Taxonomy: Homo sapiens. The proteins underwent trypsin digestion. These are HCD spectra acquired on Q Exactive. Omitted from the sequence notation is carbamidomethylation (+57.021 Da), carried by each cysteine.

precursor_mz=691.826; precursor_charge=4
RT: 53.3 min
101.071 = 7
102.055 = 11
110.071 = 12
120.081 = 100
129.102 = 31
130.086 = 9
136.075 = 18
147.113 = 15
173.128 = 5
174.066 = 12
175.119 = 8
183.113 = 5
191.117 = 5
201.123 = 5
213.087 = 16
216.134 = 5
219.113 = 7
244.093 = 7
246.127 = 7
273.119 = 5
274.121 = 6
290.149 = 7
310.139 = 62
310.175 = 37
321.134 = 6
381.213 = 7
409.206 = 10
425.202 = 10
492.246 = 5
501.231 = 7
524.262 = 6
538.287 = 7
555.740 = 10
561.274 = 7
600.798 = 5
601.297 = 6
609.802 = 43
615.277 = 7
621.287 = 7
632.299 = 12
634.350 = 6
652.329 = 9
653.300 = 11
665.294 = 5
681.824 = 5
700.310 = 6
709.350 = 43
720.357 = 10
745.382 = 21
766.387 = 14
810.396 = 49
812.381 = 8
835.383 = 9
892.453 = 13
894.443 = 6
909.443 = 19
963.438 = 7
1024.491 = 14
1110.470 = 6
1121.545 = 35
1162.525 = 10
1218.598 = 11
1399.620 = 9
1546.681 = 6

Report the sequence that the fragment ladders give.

The precursor is at m/z 691.826, its charge is 4+, and its neutral mass is 2763.275 Da.

y ions in order from the C-terminus, measured from water plus a proton (19.018):
y1 147.113: +128.095 = K
y2 310.175: +163.062 = Y
y3 425.202: +115.027 = D
y4 538.287: +113.085 = L/I
y5 652.329: +114.042 = N
y6 709.350: +57.021 = G
y7 810.396: +101.046 = T
y9 1024.491: +214.095 = a gap that could be D + V
y10 1121.545: +97.054 = P
y11 1218.598: +97.053 = P
Gap between the last y ion and the whole peptide (MH+): 1545.68 = a gap that this step does not resolve

b ladder (N-terminus first), start = proton (1.007):
b ion 492.246: +491.239 = a gap that this step does not resolve
b ion 621.287: +129.041 = E
b ion 720.357: +99.070 = V
b ion 835.383: +115.026 = D
b ion 963.438: +128.055 = Q
b ion 1110.470: +147.032 = M(+15.99)
b ion 1399.620: +289.150 = a gap that this step does not resolve
b ion 1546.681: +147.061 = F

Result: <491.239>EVDQM[+15.9949]<289.150>FPP<214.095>TGNLDYK, incomplete where a mass is shown. Mass does not tell L from I, so L stands for either.

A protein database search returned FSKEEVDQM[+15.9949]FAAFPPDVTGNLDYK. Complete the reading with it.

491.239 Da is FSKE, whose residues add up to 491.238.
289.150 Da is FAA, whose residues add up to 289.143.
214.095 Da is DV, whose residues add up to 214.095.
Peptide mass: 2763.274 Da (calculated).

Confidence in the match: firm
Peaks accounted for:
mz,ion
101.071,Q immonium
102.055,E immonium
120.081,F immonium
129.102,y_1-H2O
130.086,y_1-NH3
136.075,Y immonium
147.113,y_1
173.128,internal VT-CO
183.113,internal VT-H2O
191.117,internal FA-CO
201.123,internal VT
213.087,internal PD
216.134,internal SK
219.113,internal FA
244.093,internal DQ
273.119,internal TGN
290.149,internal FAA
310.139,internal PPD
310.175,y_2
409.206,internal PPDV
425.202,y_3
492.246,b_4
538.287,y_4
555.740,b_9(2+)
561.274,y_10(2+)
600.798,y_11-H2O(2+)
601.297,y_11-H2O(2+)+i
609.802,y_11(2+)
621.287,b_5
652.329,y_5
700.310,b_12(2+)
709.350,y_6
720.357,b_6
810.396,y_7
835.383,b_7
963.438,b_8
1024.491,y_9
1110.470,b_9
1121.545,y_10
1218.598,y_11
1399.620,b_12
1546.681,b_13